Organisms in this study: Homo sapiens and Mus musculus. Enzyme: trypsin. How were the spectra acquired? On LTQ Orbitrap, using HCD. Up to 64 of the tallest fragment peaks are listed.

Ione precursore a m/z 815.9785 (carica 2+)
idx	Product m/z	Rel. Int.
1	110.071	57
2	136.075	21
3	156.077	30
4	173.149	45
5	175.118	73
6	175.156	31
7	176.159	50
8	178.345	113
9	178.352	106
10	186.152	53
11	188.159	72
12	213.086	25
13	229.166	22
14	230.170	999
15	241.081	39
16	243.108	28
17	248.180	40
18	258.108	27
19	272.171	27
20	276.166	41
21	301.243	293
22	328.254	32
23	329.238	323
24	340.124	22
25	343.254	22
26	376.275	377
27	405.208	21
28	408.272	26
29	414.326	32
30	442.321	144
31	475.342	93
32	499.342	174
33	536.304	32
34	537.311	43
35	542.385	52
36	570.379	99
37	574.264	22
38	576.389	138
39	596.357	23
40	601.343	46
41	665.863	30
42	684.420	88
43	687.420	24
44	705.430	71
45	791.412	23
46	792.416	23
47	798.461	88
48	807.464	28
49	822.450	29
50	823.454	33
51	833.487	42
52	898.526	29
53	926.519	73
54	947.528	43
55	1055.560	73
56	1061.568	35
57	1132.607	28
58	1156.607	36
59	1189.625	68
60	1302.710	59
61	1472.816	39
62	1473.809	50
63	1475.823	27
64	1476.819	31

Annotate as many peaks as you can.
ion	m/z
y1 +K[TMT6plex]	376.275
y2 +V	475.342
y3 +T	576.389
y4 +E	705.430
y5 +Q	833.487
y6 +N	947.528
y7 +N	1061.568
y8 +A	1132.607
y9 +G	1189.625
y10 +L	1302.710
b1 +[TMT6plex]-V	329.238
b2 +L	442.321
b3 +G	499.342
b4 +A	570.379
b5 +N	684.420
b6 +N	798.461
b7 +Q	926.519
b8 +E	1055.560
b9 +T	1156.607
y4-H2O	687.420
a1	301.243
a2	414.326
a4	542.385
a7	898.526
prec-NH3²⁺	807.464
int NQ	243.108
int QE	258.108
tag ion	230.170

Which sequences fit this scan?
[TMT6plex]-VLGANNQETVK[TMT6plex] - 0.99

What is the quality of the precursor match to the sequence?
The m/z calculates to 815.9801, so the error is -1.9 ppm.

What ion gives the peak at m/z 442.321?
The peak at m/z 442.321 belongs to b2, i.e. the first 2 residues (VL), charge 1+.

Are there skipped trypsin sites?
None.